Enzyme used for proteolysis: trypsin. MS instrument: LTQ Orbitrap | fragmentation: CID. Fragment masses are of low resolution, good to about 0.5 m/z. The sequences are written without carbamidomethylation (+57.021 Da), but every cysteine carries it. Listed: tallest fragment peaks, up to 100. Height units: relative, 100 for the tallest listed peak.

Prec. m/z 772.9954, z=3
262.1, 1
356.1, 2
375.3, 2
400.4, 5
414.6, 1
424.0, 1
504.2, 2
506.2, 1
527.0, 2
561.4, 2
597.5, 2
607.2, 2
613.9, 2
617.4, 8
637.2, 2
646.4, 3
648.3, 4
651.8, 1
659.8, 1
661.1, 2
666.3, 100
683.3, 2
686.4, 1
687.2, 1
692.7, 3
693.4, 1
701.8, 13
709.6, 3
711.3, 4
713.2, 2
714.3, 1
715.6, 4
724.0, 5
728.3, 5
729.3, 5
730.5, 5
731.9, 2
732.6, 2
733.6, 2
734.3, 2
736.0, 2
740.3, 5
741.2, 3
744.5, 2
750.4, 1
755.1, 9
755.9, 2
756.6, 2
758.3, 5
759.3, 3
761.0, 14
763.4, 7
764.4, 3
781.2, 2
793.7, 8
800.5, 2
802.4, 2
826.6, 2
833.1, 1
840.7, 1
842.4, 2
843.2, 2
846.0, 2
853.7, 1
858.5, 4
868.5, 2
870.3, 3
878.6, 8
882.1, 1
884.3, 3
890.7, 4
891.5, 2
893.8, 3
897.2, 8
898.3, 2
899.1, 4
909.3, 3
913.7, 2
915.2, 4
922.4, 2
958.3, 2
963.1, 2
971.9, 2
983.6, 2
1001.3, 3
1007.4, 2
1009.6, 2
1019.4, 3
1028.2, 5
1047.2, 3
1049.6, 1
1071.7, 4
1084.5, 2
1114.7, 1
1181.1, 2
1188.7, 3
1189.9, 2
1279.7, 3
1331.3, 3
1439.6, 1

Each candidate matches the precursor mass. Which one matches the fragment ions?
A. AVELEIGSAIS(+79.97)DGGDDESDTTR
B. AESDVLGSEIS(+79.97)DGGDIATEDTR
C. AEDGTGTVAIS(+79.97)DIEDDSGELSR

C, which is AEDGTGTVAIS(+79.97)DIEDDSGELSR. Matching the b and y ions to the spectrum gives 5 for A, 5 for B and 18 for C.

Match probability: 0.98
Interpreted peaks:
375.3	y3
648.3	y6
763.4	y7
701.8	y12++
758.3	y13++
971.9	b19++
709.6	y13-H3PO4++
858.5	b18-H3PO4++
878.6	y8 or b17++
764.4	y7 13C